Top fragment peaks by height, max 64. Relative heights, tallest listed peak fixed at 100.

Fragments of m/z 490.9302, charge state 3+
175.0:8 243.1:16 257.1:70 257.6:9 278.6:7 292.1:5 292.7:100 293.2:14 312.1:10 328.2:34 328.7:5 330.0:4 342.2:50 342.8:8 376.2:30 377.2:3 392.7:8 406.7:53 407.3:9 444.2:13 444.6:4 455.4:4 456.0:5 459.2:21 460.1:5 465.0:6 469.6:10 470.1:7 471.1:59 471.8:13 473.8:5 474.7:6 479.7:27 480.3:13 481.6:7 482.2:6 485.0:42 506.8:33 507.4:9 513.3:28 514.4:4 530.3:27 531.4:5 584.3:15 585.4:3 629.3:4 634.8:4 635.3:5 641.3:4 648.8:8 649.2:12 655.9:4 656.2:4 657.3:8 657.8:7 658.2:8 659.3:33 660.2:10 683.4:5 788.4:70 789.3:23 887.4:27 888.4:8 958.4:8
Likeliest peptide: (tmtpro)-AHAVEEAFHR 99%
Modified residues: a TMTpro tag on the N-terminus
Molecular formula: C59[13C]7H100N18[15N]2O18
Mass error: -0.8 ppm
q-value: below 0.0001
Protein match: 2-amino-4-hydroxy-6-hydroxymethyldihydropteridine diphosphokinase (KY5_4455c, A0A291QDD3)
Protein positions: 110-119
Protein's organism: Streptomyces formicae
Observed mass: 1469.769 Da
Order not shown by the fragments: none
Fragment matches: y1 = 175.0, y2 = 312.1, y3 = 459.2, y4 = 530.3, y5 = 659.3, y6 = 788.4, y7 = 887.4, y7++ = 444.2, y8 = 958.4, y8++ = 479.7, b1 = 376.2, b2 = 513.3, b2++ = 257.1, b3 = 584.3, b3++ = 292.7, b4 = 683.4, b4++ = 342.2, b5++ = 406.7, b6++ = 471.1, b7++ = 506.8, b9++ = 649.2, y5-H2O = 641.3, prec-H2O+++ = 485.0, b1 iso1 = 377.2, y3 iso1 = 460.1, b2 iso1 = 514.4, y4 iso1 = 531.4, b3 iso1 = 585.4, y5 iso1 = 660.2, y6 iso1 = 789.3, y7 iso1 = 888.4

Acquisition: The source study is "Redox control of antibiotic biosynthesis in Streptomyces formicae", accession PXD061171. organism=Streptomyces formicae. Conditions of this sample: material: whole-cell biomass; medium: SFM agar; time: 5 days growth. Proteins were cut into peptides with trypsin. Which instrument and fragmentation? Orbitrap Eclipse and CID. Fragment tolerance: 0.5 m/z.